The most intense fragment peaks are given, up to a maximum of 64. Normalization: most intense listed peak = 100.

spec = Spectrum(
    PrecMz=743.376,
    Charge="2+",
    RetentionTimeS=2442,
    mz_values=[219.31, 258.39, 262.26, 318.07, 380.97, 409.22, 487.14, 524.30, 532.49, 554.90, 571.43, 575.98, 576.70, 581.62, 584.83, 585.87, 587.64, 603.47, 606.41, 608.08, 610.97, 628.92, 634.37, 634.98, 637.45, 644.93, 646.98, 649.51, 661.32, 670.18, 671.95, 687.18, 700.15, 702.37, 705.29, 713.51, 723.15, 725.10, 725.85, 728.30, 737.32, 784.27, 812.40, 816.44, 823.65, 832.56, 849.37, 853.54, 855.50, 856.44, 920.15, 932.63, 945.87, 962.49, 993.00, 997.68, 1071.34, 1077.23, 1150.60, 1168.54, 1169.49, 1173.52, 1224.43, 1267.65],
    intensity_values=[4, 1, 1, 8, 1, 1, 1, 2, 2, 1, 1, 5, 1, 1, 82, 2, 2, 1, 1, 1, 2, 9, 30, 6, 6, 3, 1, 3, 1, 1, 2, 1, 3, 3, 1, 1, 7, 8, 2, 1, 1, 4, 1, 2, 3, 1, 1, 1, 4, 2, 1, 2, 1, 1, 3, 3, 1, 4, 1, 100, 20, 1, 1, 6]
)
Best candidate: AFVPTDAFLDFSR
Estimated probability: 0.99
Alternative assignments: none in contention
Modifications: none
Elemental formula: C70H100N16O20
Theoretical neutral mass: 1484.7300 Da
Bonds covered: 6 of 12
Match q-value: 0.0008
Protein match: Uncharacterized protein (Tb08.29O4.300, Q57VN5)
Fragment assignments:
524.30,y4
637.45,y5
784.27,y6
855.50,y7
1168.54,y10
584.83,y10²⁺
1267.65,y11
634.37,y11²⁺
219.31,b2
318.07,b3
702.37,b7
575.98,y10-H2O²⁺
856.44,y7 M+1
1169.49,y10 M+1

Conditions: The biological source of the sample is Trypanosoma brucei. Recorded for this sample: material: cell lysate; treatment: affinity pull-down with TbUMSBP2 bait; extract: high-salt eluate, SDS-PAGE gel band, tryptic digest. Digestion: trypsin. Measured on LTQ Orbitrap (CID). Fragment m/z values are accurate only to about 0.5.